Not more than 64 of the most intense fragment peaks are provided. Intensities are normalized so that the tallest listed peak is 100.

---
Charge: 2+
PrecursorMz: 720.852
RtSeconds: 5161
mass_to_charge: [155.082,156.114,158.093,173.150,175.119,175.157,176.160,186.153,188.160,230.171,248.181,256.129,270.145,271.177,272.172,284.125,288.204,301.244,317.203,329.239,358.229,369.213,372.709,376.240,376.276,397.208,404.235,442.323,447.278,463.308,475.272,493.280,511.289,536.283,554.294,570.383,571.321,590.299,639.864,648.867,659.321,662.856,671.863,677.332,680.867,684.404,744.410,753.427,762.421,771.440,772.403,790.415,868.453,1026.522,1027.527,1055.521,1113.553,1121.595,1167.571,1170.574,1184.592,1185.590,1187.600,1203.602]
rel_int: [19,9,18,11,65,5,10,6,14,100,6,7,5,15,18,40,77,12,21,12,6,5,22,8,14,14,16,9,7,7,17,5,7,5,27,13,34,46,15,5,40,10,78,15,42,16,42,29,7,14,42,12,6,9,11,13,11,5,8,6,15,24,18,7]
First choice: (tmt)-SSADS(ph)LPGELR
Estimated confidence: high
Monoisotopic mass: 1439.6860 Da
Explained intensity: 62%
Cleavages seen: 8 of 10
Protein: Nuclear receptor coactivator 5 (Ncoa5, B7ZC24)
Protein positions: 377-387
Species: Mus musculus
Order not fixed by the main ion series: P7-E9
Annotation: {"y1": 175.119, "y2": 288.204, "y5": 571.321, "y6": 684.404, "b1": 317.203, "b2": 404.235, "b3": 475.272, "b4": 590.299, "y1-NH3": 158.093, "y2-NH3": 271.177, "y5-NH3": 554.294, "y7-H3PO4": 753.427, "y8-H3PO4": 868.453, "y10-H3PO4": 1026.522, "b5-H3PO4": 659.321, "b6-H3PO4": 772.403, "b9-H3PO4": 1055.521, "a2": 376.240, "a3": 447.278, "precursor-H3PO4^2": 671.863, "int PG": 155.082, "int PGE": 284.125, "int LPGE": 397.208, "intact tag": 230.171, "y10-H3PO4+i": 1027.527}

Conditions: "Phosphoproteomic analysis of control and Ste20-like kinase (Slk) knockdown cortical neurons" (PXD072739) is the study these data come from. Derived from Mus musculus. Neurons lysed in SDS buffer with phosphatase inhibitors, lyophilized, trypsin digested, TMT10plex labelled, pooled, phosphopeptide enriched, fractionated by hydrophilic ion chromatography, analysed by nano LC-MS/MS on a Q Exactive. Conditions of this sample: material: cultured cortical neurons; time: 14-15 days in vitro; medium: Basal Medium Eagle with B-27, FBS, glucose, L-glutamine; extract: phosphopeptide enrichment; mixed conditions: control vector (channels 126-128C) and Slk knockdown shRNA (channels 129N-131). Digestion of the proteins employed trypsin. Data were collected with HCD fragmentation on Q Exactive.